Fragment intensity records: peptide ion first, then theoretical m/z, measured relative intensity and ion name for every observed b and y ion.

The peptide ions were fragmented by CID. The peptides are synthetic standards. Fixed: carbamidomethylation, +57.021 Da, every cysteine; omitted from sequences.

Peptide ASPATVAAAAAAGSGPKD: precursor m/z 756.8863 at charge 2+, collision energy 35
-----
256.1292  0.81 "b3"
262.1397  2.71 "y2"
327.1663  2.62 "b4"
359.1925  10.16 "y3"
387.1931  0.50 "y9 2+"
416.2140  33.50 "y4"
428.2140  4.02 "b5"
458.2302  1.74 "y11 2+"
503.2460  35.13 "y5"
527.2824  19.24 "b6"
543.2829  2.08 "y13 2+"
560.2675  81.01 "y6"
593.8068  0.60 "y14 2+"
598.3195  18.35 "b7"
629.3253  0.21 "y15 2+"
631.3046  66.50 "y7"
669.3566  34.50 "b8"
677.8517  100.00 "y16 2+"
690.3675  14.50 "b17 2+"
702.3417  72.46 "y8"
721.3677  2.51 "y17 2+"
740.3937  45.51 "b9"
773.3788  71.09 "y9"
811.4308  51.03 "b10"
844.4159  57.96 "y10"
882.4680  50.63 "b11"
915.4531  48.71 "y11"
953.5051  59.77 "b12"
986.4902  71.44 "y12"
1010.5266  28.05 "b13"
1085.5586  15.61 "y13"
1097.5586  30.57 "b14"
1154.5801  5.00 "b15"
1186.6062  8.36 "y14"
1251.6328  1.26 "b16"
1257.6433  1.04 "y15"
1354.6962  1.32 "y16"
1441.7281  0.17 "y17"
-----

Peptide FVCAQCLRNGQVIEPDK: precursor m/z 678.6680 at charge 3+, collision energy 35
-----
247.1441  4.31 "b2"
262.1397  0.34 "y2"
301.1632  0.09 "y5 2+"
350.6974  0.08 "y6 2+"
359.1925  3.94 "y3"
407.1747  3.47 "b3"
414.7267  0.61 "y7 2+"
443.2375  0.05 "y8 2+"
478.2119  1.41 "b4"
488.2351  3.14 "y4"
500.2589  0.22 "y9 2+"
518.2468  3.05 "b8 2+"
575.2682  1.18 "b9 2+"
578.3094  6.76 "y10 2+"
601.3192  6.27 "y5"
603.7790  2.89 "b10 2+"
606.2704  1.88 "b5"
634.8515  3.83 "y11 2+"
667.8082  7.35 "b11 2+"
700.3876  5.51 "y6"
714.8668  6.95 "y12 2+"
717.3425  9.16 "b12 2+"
766.3011  0.53 "b6"
773.8845  7.18 "b13 2+"
778.8961  9.57 "y13 2+"
814.4147  12.45 "y14 2+"
828.4462  1.42 "y7"
838.4058  5.73 "b14 2+"
879.3851  1.92 "b7"
886.9322  5.27 "b15 2+"
894.4300  100.00 "y15 2+"
943.9642  2.55 "y16 2+"
944.4456  2.55 "b16 2+"
999.5106  1.90 "y9"
1035.4863  0.59 "b8"
1149.5292  0.04 "b9"
1206.5507  0.16 "b10"
1433.6776  0.10 "b12"
-----

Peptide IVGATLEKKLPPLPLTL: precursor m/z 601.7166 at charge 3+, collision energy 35
-----
213.1598  7.50 "b2"
233.1496  4.65 "y2"
270.1812  0.39 "b3"
341.2183  0.79 "b4"
346.2336  0.14 "y3"
442.2660  0.63 "b5"
443.2864  7.37 "y4"
470.7949  1.47 "b9 2+"
527.3370  5.29 "b10 2+"
555.3501  0.65 "b6"
556.3705  0.39 "y5"
575.8633  1.29 "b11 2+"
624.3897  1.01 "b12 2+"
653.4232  0.27 "y6"
680.9318  16.52 "b13 2+"
681.4420  21.31 "y12 2+"
684.3926  0.82 "b7"
729.4581  1.97 "b14 2+"
731.9658  4.05 "y13 2+"
750.4760  3.46 "y7"
767.4844  1.73 "y14 2+"
786.0002  56.20 "b15 2+"
795.9951  100.00 "y15 2+"
812.4876  0.43 "b8"
836.5240  56.10 "b16 2+"
845.5293  8.86 "y16 2+"
863.5601  0.56 "y8"
940.5826  0.56 "b9"
991.6550  0.20 "y9"
1053.6666  0.77 "b10"
1119.7500  0.13 "y10"
1150.7194  0.08 "b11"
1248.7926  0.01 "y11"
1360.8562  0.02 "b13"
-----

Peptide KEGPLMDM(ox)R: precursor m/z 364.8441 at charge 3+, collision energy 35
-----
158.0868  0.58 "b3 2+"
161.5808  0.21 "y2 2+"
175.1190  3.41 "y1"
206.6132  2.73 "b4 2+"
219.0943  11.44 "y3 2+"
258.1448  3.01 "b2"
263.1552  21.42 "b5 2+"
284.6145  61.87 "y4 2+"
315.1663  29.42 "b3"
322.1544  16.96 "y2"
328.6754  48.19 "b6 2+"
341.1566  7.24 "y5 2+"
386.1889  11.78 "b7 2+"
389.6830  0.65 "y6 2+"
412.2191  29.05 "b4"
418.1937  6.87 "y7 2+"
437.1813  100.00 "y3"
459.7066  3.43 "b8 2+"
482.7150  4.16 "y8 2+"
525.3031  84.86 "b5"
568.2218  57.71 "y4"
656.3436  5.64 "b6"
681.3058  0.80 "y5"
771.3705  0.27 "b7"
-----

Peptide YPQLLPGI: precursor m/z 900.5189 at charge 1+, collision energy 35
-----
261.1234  0.16 "b2"
286.1761  1.42 "y3"
389.1819  3.16 "b3"
399.2602  2.22 "y4"
502.2660  13.57 "b4"
512.3442  0.41 "y5"
615.3501  100.00 "b5"
640.4028  0.70 "y6"
712.4028  2.28 "b6"
737.4556  0.83 "y7"
769.4243  3.38 "b7"
-----

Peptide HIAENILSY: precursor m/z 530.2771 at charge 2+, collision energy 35
-----
182.0812  24.50 "y1"
251.1503  4.05 "b2"
269.1132  66.46 "y2"
283.1401  0.15 "b5 2+"
322.1874  0.33 "b3"
339.6821  2.54 "b6 2+"
382.1973  17.13 "y3"
396.2242  30.03 "b7 2+"
439.7402  90.33 "b8 2+"
451.2299  1.33 "b4"
495.2813  1.30 "y4"
565.2729  2.95 "b5"
609.3243  0.96 "y5"
678.3569  29.81 "b6"
738.3668  0.26 "y6"
791.4410  100.00 "b7"
809.4039  0.59 "y7"
878.4730  47.66 "b8"
-----

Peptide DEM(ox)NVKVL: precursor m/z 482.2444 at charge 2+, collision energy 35
-----
231.1703  37.13 "y2"
245.0768  8.21 "b2"
359.2653  59.38 "y3"
360.2097  20.03 "y6 2+"
367.1629  10.15 "b6 2+"
392.1122  5.72 "b3"
416.6971  59.77 "b7 2+"
424.7310  5.90 "y7 2+"
458.3337  5.78 "y4"
506.1552  5.40 "b4"
572.3766  14.60 "y5"
605.2236  90.77 "b5"
719.4120  20.26 "y6"
733.3185  40.75 "b6"
832.3869  100.00 "b7"
848.4546  0.11 "y7"
-----

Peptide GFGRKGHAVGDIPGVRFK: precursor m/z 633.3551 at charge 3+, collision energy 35
-----
205.0972  0.71 "b2"
262.1186  0.34 "b3"
275.1790  0.34 "y4 2+"
294.1812  0.63 "y2"
302.1717  0.25 "b6 2+"
303.6897  0.38 "y5 2+"
352.2161  8.48 "y6 2+"
370.7012  6.46 "b7 2+"
406.2197  14.83 "b8 2+"
408.7581  7.03 "y7 2+"
418.2197  2.29 "b4"
450.2823  1.73 "y3"
455.7539  33.06 "b9 2+"
466.2716  0.80 "y8 2+"
484.2647  5.48 "b10 2+"
541.7781  42.04 "b11 2+"
544.3166  2.55 "y10 2+"
546.3147  2.82 "b5"
549.3508  3.26 "y4"
579.8351  4.65 "y11 2+"
598.3202  75.93 "b12 2+"
603.3362  3.03 "b6"
606.3722  9.08 "y5"
646.8466  1.78 "b13 2+"
648.3646  1.59 "y12 2+"
675.3573  1.30 "b14 2+"
676.8753  1.28 "y13 2+"
703.4250  100.00 "y6"
724.8915  3.59 "b15 2+"
740.3951  6.27 "b7"
802.9421  4.09 "b16 2+"
811.4322  3.01 "b8"
816.5090  23.66 "y7"
847.4841  3.33 "y16 2+"
876.4763  3.32 "b17 2+"
910.5006  1.39 "b9"
931.5359  4.13 "y8"
967.5220  0.64 "b10"
988.5574  16.72 "y9"
1082.5490  4.60 "b11"
1087.6259  4.75 "y10"
1158.6630  1.14 "y11"
1195.6331  2.76 "b12"
1295.7219  0.08 "y12"
1448.7758  0.03 "b15"
-----